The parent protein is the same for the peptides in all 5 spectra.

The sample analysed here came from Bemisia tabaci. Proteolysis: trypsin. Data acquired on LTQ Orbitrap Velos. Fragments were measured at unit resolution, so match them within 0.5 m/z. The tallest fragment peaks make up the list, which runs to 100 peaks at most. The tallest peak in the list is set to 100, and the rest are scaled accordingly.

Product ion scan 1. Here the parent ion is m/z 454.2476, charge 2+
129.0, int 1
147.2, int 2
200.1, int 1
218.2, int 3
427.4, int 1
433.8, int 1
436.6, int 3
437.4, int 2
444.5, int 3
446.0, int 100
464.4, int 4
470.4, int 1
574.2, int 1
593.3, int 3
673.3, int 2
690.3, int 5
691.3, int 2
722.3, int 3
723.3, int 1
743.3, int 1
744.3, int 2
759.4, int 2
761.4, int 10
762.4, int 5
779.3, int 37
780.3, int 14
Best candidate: KGEEFVAK (99%)
Explained peaks: y1 at 147.2 | y2 at 218.2 | y4 at 464.4 | y5 at 593.3 | b6 at 690.3 | b6 13C at 691.3 | y6 at 722.3 | y6 13C at 723.3 | b7 at 761.4 | y7 at 779.3 | y7 13C at 780.3

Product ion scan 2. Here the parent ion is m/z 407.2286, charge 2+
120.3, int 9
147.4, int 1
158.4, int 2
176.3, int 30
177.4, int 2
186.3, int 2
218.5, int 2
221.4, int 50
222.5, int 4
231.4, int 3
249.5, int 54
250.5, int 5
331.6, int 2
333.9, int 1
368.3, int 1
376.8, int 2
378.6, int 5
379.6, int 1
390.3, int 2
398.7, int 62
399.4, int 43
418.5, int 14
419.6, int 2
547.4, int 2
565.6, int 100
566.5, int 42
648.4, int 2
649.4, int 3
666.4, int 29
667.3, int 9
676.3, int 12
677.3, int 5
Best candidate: FTFSLAK (99%)
Explained peaks: y1 at 147.4 | a2 at 221.4 | b2-H2O at 231.4 | b2 at 249.5 | y3 at 331.6 | b3-H2O at 378.6 | b3-H2O 13C at 379.6 | precursor-H2O²⁺ at 398.7 | y4 at 418.5 | y4 13C at 419.6 | y5 at 565.6 | y5 13C at 566.5 | y6 at 666.4 | y6 13C at 667.3

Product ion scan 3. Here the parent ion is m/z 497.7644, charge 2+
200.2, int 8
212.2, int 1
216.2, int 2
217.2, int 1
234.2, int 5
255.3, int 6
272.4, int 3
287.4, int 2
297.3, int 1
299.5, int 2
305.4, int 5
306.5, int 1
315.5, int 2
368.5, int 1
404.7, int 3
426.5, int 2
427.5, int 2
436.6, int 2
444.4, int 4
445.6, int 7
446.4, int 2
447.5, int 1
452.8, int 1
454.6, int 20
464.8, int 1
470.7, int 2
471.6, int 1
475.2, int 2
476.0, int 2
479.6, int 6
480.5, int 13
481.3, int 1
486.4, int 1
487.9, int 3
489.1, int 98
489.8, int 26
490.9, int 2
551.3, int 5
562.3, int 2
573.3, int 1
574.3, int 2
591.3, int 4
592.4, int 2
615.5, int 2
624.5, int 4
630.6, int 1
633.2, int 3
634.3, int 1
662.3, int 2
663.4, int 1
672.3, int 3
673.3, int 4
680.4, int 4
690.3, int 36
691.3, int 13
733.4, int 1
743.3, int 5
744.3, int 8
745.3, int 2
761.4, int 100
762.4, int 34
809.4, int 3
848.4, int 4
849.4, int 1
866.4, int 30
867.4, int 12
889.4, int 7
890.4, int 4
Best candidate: KGEEFVAKS (99%)
Explained peaks: y2 at 234.2 | precursor-H2O²⁺ at 489.1 | y5 at 551.3 | b5-NH3 at 574.3 | b5 at 591.3 | b5 13C at 592.4 | b6-H2O at 672.3 | b6-NH3 at 673.3 | y6 at 680.4 | b6 at 690.3 | b6 13C at 691.3 | b7-H2O at 743.3 | b7-NH3 at 744.3 | b7-NH3 13C at 745.3 | b7 at 761.4 | b7 13C at 762.4 | y7 at 809.4 | y8-H2O at 848.4 | y8 at 866.4 | y8 13C at 867.4 | b8 at 889.4 | b8 13C at 890.4

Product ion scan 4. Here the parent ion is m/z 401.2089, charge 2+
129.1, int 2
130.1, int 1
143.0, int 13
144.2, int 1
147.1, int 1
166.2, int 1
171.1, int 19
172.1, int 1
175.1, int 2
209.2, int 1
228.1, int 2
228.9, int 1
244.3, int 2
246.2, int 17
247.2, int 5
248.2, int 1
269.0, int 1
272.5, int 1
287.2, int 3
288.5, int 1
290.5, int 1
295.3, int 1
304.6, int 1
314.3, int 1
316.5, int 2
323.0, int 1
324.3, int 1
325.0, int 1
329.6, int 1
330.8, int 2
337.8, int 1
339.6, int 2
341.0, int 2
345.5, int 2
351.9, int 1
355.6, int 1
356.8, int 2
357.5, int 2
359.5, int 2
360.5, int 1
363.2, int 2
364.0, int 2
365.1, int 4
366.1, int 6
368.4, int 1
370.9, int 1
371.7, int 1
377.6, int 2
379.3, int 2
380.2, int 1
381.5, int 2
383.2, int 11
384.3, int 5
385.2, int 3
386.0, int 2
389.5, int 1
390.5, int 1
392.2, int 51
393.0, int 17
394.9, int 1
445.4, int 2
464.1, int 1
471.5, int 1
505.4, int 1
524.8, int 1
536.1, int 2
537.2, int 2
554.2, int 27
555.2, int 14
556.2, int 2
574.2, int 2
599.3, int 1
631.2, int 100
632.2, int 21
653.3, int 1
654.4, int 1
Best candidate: AVGENSPK (99%)
Explained peaks: y1-H2O at 129.1 | a2 at 143.0 | b2 at 171.1 | b3 at 228.1 | y2 at 244.3 | precursor-H2O²⁺ at 392.2 | y5 at 574.2 | y6 at 631.2 | y6 13C at 632.2

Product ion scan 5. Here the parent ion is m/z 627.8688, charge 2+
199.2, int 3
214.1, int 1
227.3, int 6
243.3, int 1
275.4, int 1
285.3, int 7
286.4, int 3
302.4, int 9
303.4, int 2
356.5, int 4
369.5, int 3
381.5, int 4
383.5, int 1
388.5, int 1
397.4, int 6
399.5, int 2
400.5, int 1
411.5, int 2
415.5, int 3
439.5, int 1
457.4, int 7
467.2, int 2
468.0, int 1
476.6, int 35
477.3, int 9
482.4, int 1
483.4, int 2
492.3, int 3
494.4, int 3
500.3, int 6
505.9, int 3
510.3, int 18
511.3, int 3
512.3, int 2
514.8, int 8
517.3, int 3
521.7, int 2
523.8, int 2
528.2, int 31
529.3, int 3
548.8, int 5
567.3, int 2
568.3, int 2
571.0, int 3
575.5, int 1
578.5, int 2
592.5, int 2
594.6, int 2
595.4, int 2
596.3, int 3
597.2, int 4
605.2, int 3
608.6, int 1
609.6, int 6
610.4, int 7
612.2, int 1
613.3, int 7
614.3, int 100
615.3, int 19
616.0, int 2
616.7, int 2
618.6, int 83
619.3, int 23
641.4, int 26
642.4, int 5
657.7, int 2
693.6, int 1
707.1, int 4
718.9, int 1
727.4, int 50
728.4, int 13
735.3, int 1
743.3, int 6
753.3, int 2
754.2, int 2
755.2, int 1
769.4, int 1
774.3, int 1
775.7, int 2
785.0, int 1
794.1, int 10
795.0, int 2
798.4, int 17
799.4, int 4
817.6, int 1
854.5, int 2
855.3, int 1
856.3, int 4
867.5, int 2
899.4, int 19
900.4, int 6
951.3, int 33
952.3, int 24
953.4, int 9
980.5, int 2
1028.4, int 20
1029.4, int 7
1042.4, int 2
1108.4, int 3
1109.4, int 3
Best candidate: LLETAIPELQK (99%)
Explained peaks: b2 at 227.3 | b5-H2O at 510.3 | b5-H2O 13C at 511.3 | y9²⁺ at 514.8 | y4 at 517.3 | b5 at 528.2 | b5 13C at 529.3 | y5-H2O at 596.3 | y5-NH3 at 597.2 | a6 at 613.3 | y5 at 614.3 | y5 13C at 615.3 | precursor-H2O²⁺ at 618.6 | b6 at 641.4 | b6 13C at 642.4 | y6 at 727.4 | y6 13C at 728.4 | y7 at 798.4 | y7 13C at 799.4 | y8 at 899.4 | y8 13C at 900.4 | b9 at 980.5 | y9 at 1028.4 | y9 13C at 1029.4

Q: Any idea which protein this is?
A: Malate dehydrogenase (BEMITA_LOCUS7551, A0A7S5HG64).

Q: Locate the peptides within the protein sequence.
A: AVGENSPK (131-138), FTFSLAK (262-268), LLETAIPELQK (320-330), KGEEFVAK (334-341), KGEEFVAKS (334-342).

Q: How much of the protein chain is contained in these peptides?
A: 35 of 342 residues (10%).